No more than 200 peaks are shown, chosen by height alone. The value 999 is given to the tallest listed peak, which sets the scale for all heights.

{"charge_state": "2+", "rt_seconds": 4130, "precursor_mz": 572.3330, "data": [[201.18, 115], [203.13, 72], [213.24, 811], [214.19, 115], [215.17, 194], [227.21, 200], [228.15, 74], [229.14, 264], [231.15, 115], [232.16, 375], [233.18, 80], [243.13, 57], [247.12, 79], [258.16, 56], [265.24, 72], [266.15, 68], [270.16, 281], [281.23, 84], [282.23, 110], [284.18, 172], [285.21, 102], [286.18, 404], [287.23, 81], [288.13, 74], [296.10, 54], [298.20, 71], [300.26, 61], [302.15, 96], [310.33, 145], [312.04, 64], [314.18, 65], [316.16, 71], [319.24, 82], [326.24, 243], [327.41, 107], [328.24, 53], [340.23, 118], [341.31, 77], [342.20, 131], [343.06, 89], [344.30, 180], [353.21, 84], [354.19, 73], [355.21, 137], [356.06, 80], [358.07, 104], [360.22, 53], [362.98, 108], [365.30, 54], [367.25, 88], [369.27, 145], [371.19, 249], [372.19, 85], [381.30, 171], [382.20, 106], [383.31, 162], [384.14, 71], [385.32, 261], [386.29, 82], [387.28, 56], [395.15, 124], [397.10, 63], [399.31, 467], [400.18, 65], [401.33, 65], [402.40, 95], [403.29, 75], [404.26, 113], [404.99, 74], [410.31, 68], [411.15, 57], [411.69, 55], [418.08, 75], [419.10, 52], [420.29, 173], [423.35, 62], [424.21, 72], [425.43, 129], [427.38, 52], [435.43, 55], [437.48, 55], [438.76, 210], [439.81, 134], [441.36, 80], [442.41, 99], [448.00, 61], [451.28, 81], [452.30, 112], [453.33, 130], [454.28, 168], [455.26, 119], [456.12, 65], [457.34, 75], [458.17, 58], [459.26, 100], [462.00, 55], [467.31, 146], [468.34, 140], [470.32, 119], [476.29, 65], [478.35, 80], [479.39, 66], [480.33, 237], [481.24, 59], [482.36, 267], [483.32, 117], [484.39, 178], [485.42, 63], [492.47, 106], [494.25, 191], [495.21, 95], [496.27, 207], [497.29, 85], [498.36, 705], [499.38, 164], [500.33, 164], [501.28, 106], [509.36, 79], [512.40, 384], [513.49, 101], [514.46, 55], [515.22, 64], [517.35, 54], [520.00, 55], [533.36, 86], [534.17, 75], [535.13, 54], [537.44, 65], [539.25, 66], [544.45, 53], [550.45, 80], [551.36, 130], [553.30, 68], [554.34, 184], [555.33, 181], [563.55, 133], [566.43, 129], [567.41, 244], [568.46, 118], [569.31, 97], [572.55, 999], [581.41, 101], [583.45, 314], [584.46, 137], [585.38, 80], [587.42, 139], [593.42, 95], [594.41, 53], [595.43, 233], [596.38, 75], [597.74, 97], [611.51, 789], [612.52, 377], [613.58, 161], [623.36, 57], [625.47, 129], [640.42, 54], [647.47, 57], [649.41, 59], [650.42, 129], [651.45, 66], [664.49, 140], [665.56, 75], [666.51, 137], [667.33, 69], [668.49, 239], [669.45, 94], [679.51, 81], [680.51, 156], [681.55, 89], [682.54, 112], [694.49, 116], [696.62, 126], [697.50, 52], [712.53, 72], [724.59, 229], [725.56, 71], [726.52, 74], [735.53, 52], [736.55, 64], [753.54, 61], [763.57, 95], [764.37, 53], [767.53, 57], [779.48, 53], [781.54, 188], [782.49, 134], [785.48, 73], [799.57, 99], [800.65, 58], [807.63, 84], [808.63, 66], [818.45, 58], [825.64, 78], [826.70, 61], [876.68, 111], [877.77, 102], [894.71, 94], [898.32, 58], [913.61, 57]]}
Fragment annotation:
mz,ion
232.16,y2
319.24,y3
420.29,y4
533.36,y5
818.45,y8
213.24,b2
326.24,b3
383.31,b4
498.36,b5
611.51,b6
724.59,b7
825.64,b8
913.61,y9-18
365.30,b4-18
480.33,b5-18
593.42,b6-18
563.55,p-18(2+)
481.24,b5-18 iso1
499.38,b5 iso1
612.52,b6 iso1
725.56,b7 iso1
Top hit: LVLGDIITSVN
Confidence: 99%
Modifications: none
Theoretical neutral mass: 1142.6547 Da
Cleavages seen: 8 of 10
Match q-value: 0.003
Protein's organism: Arabidopsis thaliana
Measured neutral mass: 1142.651 Da
Residues whose order the peaks leave open: L1-V2, V10-N11

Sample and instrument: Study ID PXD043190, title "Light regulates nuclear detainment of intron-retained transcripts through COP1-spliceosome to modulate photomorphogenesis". The sample derives from Arabidopsis thaliana. Experimental condition: genotype: DCS4 overexpression (Flag tag); treatment: immunoprecipitation bait DCS4 (Flag tag). Proteolytic enzyme: trypsin. Data were collected with HCD fragmentation on Orbitrap Fusion. Low-resolution MS/MS; allow 0.5 m/z on fragment masses.